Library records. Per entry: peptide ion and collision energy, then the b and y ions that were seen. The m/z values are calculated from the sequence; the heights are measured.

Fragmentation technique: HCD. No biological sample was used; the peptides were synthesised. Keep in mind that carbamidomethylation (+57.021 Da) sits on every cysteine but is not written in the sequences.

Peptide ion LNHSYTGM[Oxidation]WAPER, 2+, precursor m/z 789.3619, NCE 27
675.798 (999) <y11++>, 1213.531 (495) <y10>, 401.214 (403) <y3>, 1126.499 (388) <y9>, 365.193 (280) <b3>, 963.435 (256) <y8>
862.388 (241) <y7>, 452.225 (139) <b4>, 175.119 (137) <y1>, 1177.510 (133) <b10>

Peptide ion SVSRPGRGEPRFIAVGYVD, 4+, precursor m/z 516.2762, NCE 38
556.309 (999) <b16+++>, 833.960 (450) <b16++>, 134.045 (371) <y1>, 610.664 (273) <b17+++>, 504.279 (200) <b14+++>, 537.302 (130) <b15+++>
463.744 (105) <b9++>, 233.113 (92) <y2>, 915.492 (55) <b17++>, 755.916 (50) <b14++>, 393.883 (37) <b11+++>, 187.108 (36) <b2>
797.438 (35) <b8>, 480.600 (34) <b13+++>, 370.712 (33) <b7++>, 442.906 (33) <b12+++>, 430.241 (29) <b4>, 805.450 (28) <b15++>
625.999 (27) <y17+++>, 590.321 (26) <b11++>, 816.928 (25) <y15++>, 926.480 (18) <b9>, 643.687 (15) <b18+++>, 720.397 (14) <b13++>
633.330 (9) <y11++>, 399.222 (7) <b8++>

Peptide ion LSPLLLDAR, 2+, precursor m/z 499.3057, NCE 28
399.248 (999) <y7++>, 797.488 (211) <y7>, 587.351 (211) <y5>, 246.156 (124) <y2>, 474.267 (105) <y4>, 201.123 (87) <b2>
700.435 (73) <y6>, 442.764 (56) <y8++>, 361.183 (32) <y3>, 884.520 (21) <y8>, 298.176 (18) <b3>, 411.260 (17) <b4>
524.344 (12) <b5>, 350.721 (7) <y6++>, 175.119 (7) <y1>

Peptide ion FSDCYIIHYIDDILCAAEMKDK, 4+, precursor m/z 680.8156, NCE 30
952.423 (999) <y8>, 792.392 (955) <y7>, 858.716 (907) <b21+++>, 858.396 (873) <y21+++>, 235.108 (851) <b2>, 771.832 (804) <b12++>
721.355 (735) <y6>, 147.113 (600) <y1>, 476.715 (531) <y8++>, 533.257 (426) <y9++>, 791.043 (415) <y19+++>, 650.318 (346) <y5>
911.429 (341) <y15++>, 521.275 (330) <y4>, 1065.507 (327) <y9>, 262.140 (224) <y2>, 842.900 (220) <y14++>, 390.235 (207) <y3>
361.181 (174) <y6++>, 737.699 (171) <y18+++>, 1024.513 (147) <y17++>, 1542.657 (129) <b12>, 396.700 (122) <y7++>, 600.263 (119) <b9++>
607.955 (109) <y15+++>